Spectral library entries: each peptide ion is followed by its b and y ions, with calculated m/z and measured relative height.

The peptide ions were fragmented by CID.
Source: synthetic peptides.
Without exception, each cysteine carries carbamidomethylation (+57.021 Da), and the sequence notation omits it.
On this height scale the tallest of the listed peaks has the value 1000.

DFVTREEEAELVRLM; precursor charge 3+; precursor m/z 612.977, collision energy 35
<peaks>
210.13/1 "y3²⁺"
263.10/160 "b2"
263.14/160 "y2"
310.16/1 "b5²⁺"
316.20/35 "y5²⁺"
362.17/42 "b3"
374.68/2 "b6²⁺"
380.72/24 "y6²⁺"
416.24/58 "y7²⁺"
419.24/409 "y3"
439.21/15 "b7²⁺"
463.22/13 "b4"
480.76/30 "y8²⁺"
503.73/57 "b8²⁺"
518.31/1000 "y4"
539.25/229 "b9²⁺"
545.28/15 "y9²⁺"
603.77/354 "b10²⁺"
619.32/15 "b5"
631.40/503 "y5"
660.31/733 "b11²⁺"
687.86/24 "y11²⁺"
709.84/236 "b12²⁺"
738.38/187 "y12²⁺"
748.36/16 "b6"
760.44/204 "y6"
787.89/763 "b13²⁺"
787.91/763 "y13²⁺"
831.48/65 "y7"
844.44/974 "b14²⁺"
861.45/2 "y14²⁺"
877.41/51 "b7"
960.52/19 "y8"
1006.45/80 "b8"
1077.48/61 "b9"
1089.56/4 "y9"
1206.53/110 "b10"
1218.60/1 "y10"
1319.61/10 "b11"
1418.68/1 "b12"
</peaks>

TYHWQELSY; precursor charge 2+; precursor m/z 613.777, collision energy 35
<peaks>
182.08/185 "y1"
265.12/7 "b2"
269.11/578 "y2"
382.20/62 "y3"
402.18/59 "b3"
423.18/15 "b6²⁺"
479.72/83 "b7²⁺"
511.24/93 "y4"
523.24/561 "b8²⁺"
563.25/5 "y8²⁺"
588.26/37 "b4"
639.30/16 "y5"
716.32/153 "b5"
825.38/47 "y6"
845.36/181 "b6"
958.44/1000 "b7"
962.44/22 "y7"
1045.47/552 "b8"
1125.50/1 "y8"
</peaks>

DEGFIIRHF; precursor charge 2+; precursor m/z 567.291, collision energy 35
<peaks>
166.09/18 "y1"
245.08/244 "b2"
286.67/9 "y4²⁺"
302.10/419 "b3"
303.15/212 "y2"
343.21/86 "y5²⁺"
416.22/1 "b7²⁺"
416.75/123 "y6²⁺"
445.26/893 "y7²⁺"
449.17/314 "b4"
459.25/478 "y3"
484.75/439 "b8²⁺"
509.78/783 "y8²⁺"
572.33/571 "y4"
675.33/37 "b6"
685.41/1000 "y5"
831.44/297 "b7"
832.48/215 "y6"
889.50/280 "y7"
968.49/96 "b8"
1018.55/1 "y8"
</peaks>

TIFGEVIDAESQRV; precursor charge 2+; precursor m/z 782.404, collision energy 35
<peaks>
274.19/45 "y2"
362.21/28 "b3"
402.25/60 "y3"
419.23/12 "b4"
459.24/3 "y8²⁺"
489.28/373 "y4"
548.27/66 "b5"
573.29/10 "y10²⁺"
618.32/260 "y5"
647.34/164 "b6"
675.34/591 "y12²⁺"
689.36/244 "y6"
723.86/1000 "b13²⁺"
731.88/2 "y13²⁺"
760.42/151 "b7"
804.38/635 "y7"
875.45/118 "b8"
917.47/577 "y8"
946.49/87 "b9"
1016.54/262 "y9"
1075.53/182 "b10"
1145.58/51 "y10"
1162.56/46 "b11"
1202.60/138 "y11"
1290.62/49 "b12"
1349.67/124 "y12"
1446.72/1 "b13"
</peaks>

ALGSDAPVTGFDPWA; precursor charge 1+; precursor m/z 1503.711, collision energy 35
<peaks>
444.21/3 "b5"
488.21/10 "y4"
515.25/9 "b6"
612.30/6 "b7"
635.28/5 "y5"
692.30/9 "y6"
711.37/81 "b8"
793.35/291 "y7"
812.41/120 "b9"
869.44/51 "b10"
892.42/5 "y8"
989.47/548 "y9"
1016.50/227 "b11"
1060.51/227 "y10"
1131.53/1000 "b12"
1175.54/24 "y11"
1228.58/27 "b13"
1262.57/28 "y12"
1319.59/151 "y13"
1414.66/403 "b14"
1432.67/13 "y14"
</peaks>

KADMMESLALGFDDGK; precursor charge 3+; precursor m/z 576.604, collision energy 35
<peaks>
200.14/2 "b2"
204.13/25 "y2"
289.13/2 "b5²⁺"
291.13/2 "y5²⁺"
315.17/6 "b3"
319.16/36 "y3"
353.65/6 "b6²⁺"
376.18/100 "y7²⁺"
397.16/6 "b7²⁺"
411.70/61 "y8²⁺"
434.19/54 "y4"
446.21/36 "b4"
453.71/63 "b8²⁺"
468.25/15 "y9²⁺"
489.23/328 "b9²⁺"
511.76/34 "y10²⁺"
545.77/988 "b10²⁺"
581.26/23 "y5"
638.28/1000 "y6"
641.80/21 "y12²⁺"
647.81/74 "b12²⁺"
705.33/33 "b13²⁺"
706.29/24 "b6"
707.32/7 "y13²⁺"
751.36/207 "y7"
762.84/31 "b14²⁺"
764.84/27 "y14²⁺"
791.35/30 "b15²⁺"
793.32/24 "b7"
800.36/9 "y15²⁺"
822.40/82 "y8"
906.41/48 "b8"
935.48/4 "y9"
977.44/192 "b9"
1022.52/2 "y10"
1090.53/8 "b10"
1147.55/2 "b11"
</peaks>

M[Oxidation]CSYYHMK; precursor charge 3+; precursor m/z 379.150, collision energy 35
<peaks>
147.11/117 "y1"
208.11/82 "y3²⁺"
278.15/195 "y2"
289.64/170 "y4²⁺"
308.07/223 "b2"
371.17/462 "y5²⁺"
395.11/39 "b3"
414.69/1000 "y6²⁺"
415.21/634 "y3"
429.65/547 "b6²⁺"
494.70/542 "y7²⁺"
495.17/437 "b7²⁺"
558.17/121 "b4"
578.28/182 "y4"
721.23/39 "b5"
741.34/24 "y5"
828.37/4 "y6"
858.29/18 "b6"
</peaks>

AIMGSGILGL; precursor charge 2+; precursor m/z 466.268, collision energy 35
<peaks>
132.10/18 "y1"
185.13/76 "b2"
189.12/519 "y2"
302.21/516 "y3"
316.17/195 "b3"
373.19/210 "b4"
460.22/228 "b5"
472.31/122 "y5"
517.24/26 "b6"
559.34/114 "y6"
616.37/548 "y7"
630.33/485 "b7"
743.41/1000 "b8"
747.41/158 "y8"
800.43/716 "b9"
860.49/15 "y9"
</peaks>

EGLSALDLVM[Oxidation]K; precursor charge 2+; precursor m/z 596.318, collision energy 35
<peaks>
187.07/38 "b2"
294.15/222 "y2"
300.16/73 "b3"
311.17/4 "y5²⁺"
387.19/53 "b4"
393.22/193 "y3"
446.74/65 "y8²⁺"
458.22/97 "b5"
503.29/86 "y9²⁺"
506.30/239 "y4"
531.80/13 "y10²⁺"
571.31/115 "b6"
621.33/1000 "y5"
686.34/52 "b7"
734.41/982 "y6"
799.42/32 "b8"
805.45/429 "y7"
892.48/539 "y8"
898.49/59 "b9"
1005.56/20 "y9"
1045.52/70 "b10"
1062.59/2 "y10"
</peaks>

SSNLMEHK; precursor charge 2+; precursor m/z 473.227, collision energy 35
<peaks>
147.11/102 "y1"
175.07/150 "b2"
284.17/200 "y2"
289.11/200 "b3"
329.17/31 "y5²⁺"
386.19/839 "y6²⁺"
400.17/33 "b7²⁺"
402.20/264 "b4"
413.21/245 "y3"
429.71/345 "y7²⁺"
533.24/90 "b5"
544.25/1000 "y4"
657.34/523 "y5"
662.28/66 "b6"
771.38/573 "y6"
799.34/250 "b7"
858.41/26 "y7"
</peaks>